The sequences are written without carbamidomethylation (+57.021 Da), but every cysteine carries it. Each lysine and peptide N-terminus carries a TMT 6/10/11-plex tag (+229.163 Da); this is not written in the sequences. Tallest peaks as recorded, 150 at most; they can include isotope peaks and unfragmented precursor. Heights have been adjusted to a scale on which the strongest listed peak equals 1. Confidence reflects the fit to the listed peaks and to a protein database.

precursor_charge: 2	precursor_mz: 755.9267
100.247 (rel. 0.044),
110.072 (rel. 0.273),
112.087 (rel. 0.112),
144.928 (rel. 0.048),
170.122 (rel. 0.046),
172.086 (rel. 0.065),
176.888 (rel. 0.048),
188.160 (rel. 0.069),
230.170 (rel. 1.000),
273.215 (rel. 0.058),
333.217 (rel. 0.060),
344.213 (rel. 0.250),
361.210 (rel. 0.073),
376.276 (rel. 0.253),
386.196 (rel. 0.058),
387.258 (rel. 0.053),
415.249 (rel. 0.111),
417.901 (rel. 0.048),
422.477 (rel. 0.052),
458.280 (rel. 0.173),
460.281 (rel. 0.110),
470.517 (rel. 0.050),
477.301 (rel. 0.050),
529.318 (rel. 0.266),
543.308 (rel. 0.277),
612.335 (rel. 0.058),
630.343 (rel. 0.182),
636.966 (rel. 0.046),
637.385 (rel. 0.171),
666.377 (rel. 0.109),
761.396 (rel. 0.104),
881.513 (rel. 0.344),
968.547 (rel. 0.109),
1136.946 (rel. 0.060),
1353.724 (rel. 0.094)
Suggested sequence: NAQSPFGGFK 0.99
Chemical formula: C64[13C]8H109N15[15N]2O18
Calculated monoisotopic mass: 1509.8346 Da
Precursor error: +2.8 ppm
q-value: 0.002
From protein: Retinal dehydrogenase 2 (ALDH1A2, O94788)
Protein's organism: Homo sapiens
Observed mass: 1509.839 Da
Identified fragments:
ion	m/z
intact tag	230.170
y6	881.513
b3	543.308
y1	376.276
b1	344.213
b4	630.343
y4	637.385
b2	415.249
y7	968.547
b4-H2O	612.335
a2	387.258

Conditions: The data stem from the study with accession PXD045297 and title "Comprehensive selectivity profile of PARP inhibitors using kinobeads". Sample species: Homo sapiens. Protease used: trypsin.